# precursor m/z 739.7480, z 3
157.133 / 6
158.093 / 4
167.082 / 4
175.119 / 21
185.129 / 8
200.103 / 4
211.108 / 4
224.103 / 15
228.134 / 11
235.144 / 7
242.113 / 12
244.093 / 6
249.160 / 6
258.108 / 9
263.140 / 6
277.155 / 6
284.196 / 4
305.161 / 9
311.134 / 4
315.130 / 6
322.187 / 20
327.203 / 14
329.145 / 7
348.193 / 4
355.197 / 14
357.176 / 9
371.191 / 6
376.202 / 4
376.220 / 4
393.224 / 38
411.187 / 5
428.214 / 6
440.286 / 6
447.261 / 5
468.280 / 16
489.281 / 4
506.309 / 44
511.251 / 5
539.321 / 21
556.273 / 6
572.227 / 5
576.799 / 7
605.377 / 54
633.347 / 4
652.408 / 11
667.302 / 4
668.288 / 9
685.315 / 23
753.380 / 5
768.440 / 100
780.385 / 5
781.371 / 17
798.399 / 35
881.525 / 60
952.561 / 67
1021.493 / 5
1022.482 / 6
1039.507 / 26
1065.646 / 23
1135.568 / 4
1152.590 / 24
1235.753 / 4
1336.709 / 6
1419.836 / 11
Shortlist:
1) LNEAQEIPSGLLALYVLAFR, probability 99%
Modifications: none; Elemental formula: C103H165N25O29; Precursor error: +0.8 ppm; Share of listed intensity explained: 93%; Source protein: Transcobalamin 1 (TCN1, A0A0B4UD87)
Marked peaks:
157.133 / 6 <int LA-CO>
158.093 / 4 <y1-NH3>
167.082 / 4 <?>
175.119 / 21 <y1>
185.129 / 8 <int LA>
200.103 / 4 <int AQ>
211.108 / 4 <b2-NH3>
224.103 / 15 <int PSG-H2O>
228.134 / 11 <b2>
235.144 / 7 <int YV-CO>
242.113 / 12 <int PSG>
244.093 / 6 <int NE>
249.160 / 6 <int LY-CO>
258.108 / 9 <int QE>
263.140 / 6 <int YV>
277.155 / 6 <int LY>
284.196 / 4 <int GLL>
305.161 / 9 <y2-NH3>
311.134 / 4 <int EAQ-H2O>
315.130 / 6 <int NEA>
322.187 / 20 <y2>
327.203 / 14 <?>
329.145 / 7 <int EAQ>
348.193 / 4 <int ALY>
355.197 / 14 <int IPSG>
357.176 / 9 <b3>
371.191 / 6 <int QEI>
376.202 / 4 <y3-NH3>
376.220 / 4 <int LYV>
393.224 / 38 <y3>
411.187 / 5 <b4-NH3>
428.214 / 6 <b4>
440.286 / 6 <?>
447.261 / 5 <int ALYV>
468.280 / 16 <int PSGLL>
489.281 / 4 <y4-NH3>
506.309 / 44 <y4>
511.251 / 5 <?>
539.321 / 21 <int PSGLLA>
556.273 / 6 <b5>
572.227 / 5 <?>
576.799 / 7 <?>
605.377 / 54 <y5>
633.347 / 4 <?>
652.408 / 11 <?>
667.302 / 4 <b6-H2O>
668.288 / 9 <b6-NH3>
685.315 / 23 <b6>
753.380 / 5 <?>
768.440 / 100 <y6>
780.385 / 5 <b7-H2O>
781.371 / 17 <b7-NH3>
798.399 / 35 <b7>
881.525 / 60 <y7>
952.561 / 67 <y8>
1021.493 / 5 <b10-H2O>
1022.482 / 6 <b10-NH3>
1039.507 / 26 <b10>
1065.646 / 23 <y9>
1135.568 / 4 <b11-NH3>
1152.590 / 24 <b11>
1235.753 / 4 <y11>
1336.709 / 6 <b13>
1419.836 / 11 <y13>

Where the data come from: Experimental condition: organism: Leucoraja erinacea (little skate); material: ampullae of Lorenzini hydrogel; extract: tryptic digest, MCX solid phase extraction. The protein sample was treated with trypsin for digestion. Acquired with HCD fragmentation.